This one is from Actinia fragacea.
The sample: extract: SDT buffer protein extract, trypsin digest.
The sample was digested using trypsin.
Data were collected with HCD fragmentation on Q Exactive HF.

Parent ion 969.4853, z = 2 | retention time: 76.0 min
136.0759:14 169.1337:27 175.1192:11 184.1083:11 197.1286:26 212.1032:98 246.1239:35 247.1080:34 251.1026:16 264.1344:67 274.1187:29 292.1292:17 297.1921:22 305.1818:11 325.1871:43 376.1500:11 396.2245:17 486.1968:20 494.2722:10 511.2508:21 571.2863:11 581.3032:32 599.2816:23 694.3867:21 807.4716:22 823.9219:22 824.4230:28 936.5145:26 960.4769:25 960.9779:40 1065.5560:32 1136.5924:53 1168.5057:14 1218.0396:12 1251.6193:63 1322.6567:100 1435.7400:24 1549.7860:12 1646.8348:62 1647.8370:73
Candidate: QYPNIADAEELLSTAFR (very strong)
Mods: none; Elemental formula: C86H132N22O29; Cleavages seen: 13 of 16; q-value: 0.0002; Residues whose order the peaks leave open: Q1-Y2, T14-F16
Peak labels:
136.0759	imm Y
175.1192	y1
184.1083	internal-PN-CO
212.1032	internal-PN
264.1344	a2
274.1187	b2-H2O
292.1292	b2
325.1871	internal-PNI
396.2245	internal-PNIA
486.1968	b4-NH3
494.2722	y4
511.2508	internal-PNIAD
581.3032	y5
599.2816	b5-NH3
694.3867	y6
807.4716	y7
823.9219	y15 2+
824.4230	y15 2+ M+1
936.5145	y8
960.4769	p-H2O 2+
960.9779	p-NH3 2+
1065.5560	y9
1136.5924	y10
1251.6193	y11
1322.6567	y12
1435.7400	y13
1549.7860	y14
1646.8348	y15
1647.8370	y15 M+1